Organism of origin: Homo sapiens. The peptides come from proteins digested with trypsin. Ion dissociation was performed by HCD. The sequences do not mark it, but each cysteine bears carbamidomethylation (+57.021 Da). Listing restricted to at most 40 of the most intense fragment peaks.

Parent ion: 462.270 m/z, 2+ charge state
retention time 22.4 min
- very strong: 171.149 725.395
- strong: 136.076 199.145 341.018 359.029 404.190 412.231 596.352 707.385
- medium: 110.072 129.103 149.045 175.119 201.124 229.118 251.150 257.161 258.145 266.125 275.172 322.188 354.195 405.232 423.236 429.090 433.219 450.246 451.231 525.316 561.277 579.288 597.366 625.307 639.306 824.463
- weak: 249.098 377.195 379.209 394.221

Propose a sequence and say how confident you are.
VVEALHQK
Conf.: almost certain

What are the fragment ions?
imm(H) = 110.07, y1-H2O = 129.10, a2 = 171.15, b2 = 199.15, internal-VE-CO = 201.12, internal-VE = 229.12, internal-LH = 251.15, y2-H2O = 257.16, y2-NH3 = 258.15, internal-HQ = 266.13, y2 = 275.17, internal-ALH = 322.19, y6-H2O²⁺ = 354.20, internal-LHQ = 379.21, y3-H2O = 394.22, y3 = 412.23, internal-ALHQ = 450.25, internal-EALH = 451.23, y4 = 525.32, y5 = 596.35, y6-H2O = 707.39, y6 = 725.40, y7 = 824.46